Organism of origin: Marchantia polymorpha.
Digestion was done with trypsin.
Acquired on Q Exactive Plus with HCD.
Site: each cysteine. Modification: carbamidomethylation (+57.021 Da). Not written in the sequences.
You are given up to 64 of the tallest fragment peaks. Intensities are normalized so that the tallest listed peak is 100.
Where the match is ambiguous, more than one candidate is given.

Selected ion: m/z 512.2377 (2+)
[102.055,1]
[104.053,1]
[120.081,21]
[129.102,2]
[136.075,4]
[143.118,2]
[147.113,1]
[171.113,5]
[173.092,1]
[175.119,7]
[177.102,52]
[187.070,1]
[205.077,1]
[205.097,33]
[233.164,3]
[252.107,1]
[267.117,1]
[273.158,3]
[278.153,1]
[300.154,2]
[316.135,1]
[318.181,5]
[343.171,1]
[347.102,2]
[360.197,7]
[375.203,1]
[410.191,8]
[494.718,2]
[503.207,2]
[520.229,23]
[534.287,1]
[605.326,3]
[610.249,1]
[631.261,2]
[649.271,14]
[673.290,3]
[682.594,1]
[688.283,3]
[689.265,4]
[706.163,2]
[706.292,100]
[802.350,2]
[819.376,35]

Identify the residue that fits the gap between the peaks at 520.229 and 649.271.
Peak-to-peak difference 129.042; matches glutamate (E), residue mass 129.043.

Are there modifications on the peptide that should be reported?
No, none.

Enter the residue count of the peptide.
9 residues in total.

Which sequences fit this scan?
GFLGECGQR
P(correct): 0.99

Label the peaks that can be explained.
y_1 +R (175.12), y_3 +GQ (360.20), y_4 +C (520.23), y_5 +E (649.27), y_6 +G (706.29), y_7 +L (819.38), y_7++ (410.19), b_2 +GF (205.10), b_3 +L (318.18), b_4 +G (375.20), y_3-NH3 (343.17), y_4-NH3 (503.21), y_4-NH3++ (252.11), y_5-H2O (631.26), y_5-H2O++ (316.14), y_6-H2O (688.28), y_6-NH3 (689.27), y_7-NH3 (802.35), a_2 (177.10), int(LG-CO) (143.12), int(LG) (171.11), int(GE) (187.07), int(LGE) (300.15), int(GEC) (347.10), immonium E (102.06), immonium F (120.08)

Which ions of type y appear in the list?
y1, y3, y4, y5, y6 and y7.

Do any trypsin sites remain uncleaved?
There are none.